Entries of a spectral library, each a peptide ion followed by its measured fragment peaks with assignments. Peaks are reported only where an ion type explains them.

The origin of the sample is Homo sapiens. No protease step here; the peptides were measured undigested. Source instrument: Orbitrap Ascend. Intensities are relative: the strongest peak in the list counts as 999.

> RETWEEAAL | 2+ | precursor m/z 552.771
-----
902.401	999 <b7>
831.364	940 <b6>
973.436	847 <b8>
702.322	258 <b5>
132.102	184 <y1>
874.408	155 <a7>
416.185	149 <b6 2+>
203.139	140 <y2>
945.445	118 <a8>
451.704	109 <b7 2+>
573.277	103 <b4>
159.092	56 <imm W>
-----
Probability correct: 0.99

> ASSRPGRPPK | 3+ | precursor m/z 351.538
-----
981.559	999 <y9>
894.527	265 <y8>
964.536	199 <y9-NH3>
651.394	186 <y6>
482.278	60 <y9-H2O 2+>
877.502	46 <y8-NH3>
341.219	44 <y3>
634.369	34 <y6-NH3>
331.173	34 <SSR internal>
809.439	27 <b8>
790.471	26 <y7-NH3>
311.183	24 <RPG internal>
244.166	21 <y2>
712.387	20 <b7>
1052.596	20 <p>
323.209	11 <y3-H2O>
438.762	10 <y8-H2O 2+>
554.345	10 <y5>
-----
Probability correct: 0.99

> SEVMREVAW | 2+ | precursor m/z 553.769
-----
902.445	999 <b8>
890.463	852 <y7>
831.405	336 <b7>
205.098	313 <y1>
189.087	239 <a2>
217.082	237 <b2>
791.388	213 <y6>
159.092	165 <imm W>
276.135	164 <y2>
732.337	163 <b6>
-----
Probability correct: 0.99

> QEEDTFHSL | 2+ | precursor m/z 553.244
-----
956.374	999 <b8-H2O>
110.071	765 <imm H>
830.370	663 <y7-H2O>
241.082	655 <b2-NH3>
719.338	615 <y6>
732.284	581 <b6-H2O>
230.113	528 <a2>
356.194	470 <y3>
120.081	347 <imm F>
503.261	331 <y4>
848.387	329 <y7>
219.135	321 <y2>
484.167	295 <b4-H2O>
604.313	270 <y5>
701.330	263 <y6-H2O>
338.183	228 <y3-H2O>
869.342	225 <b7-H2O>
-----
Probability correct: 0.99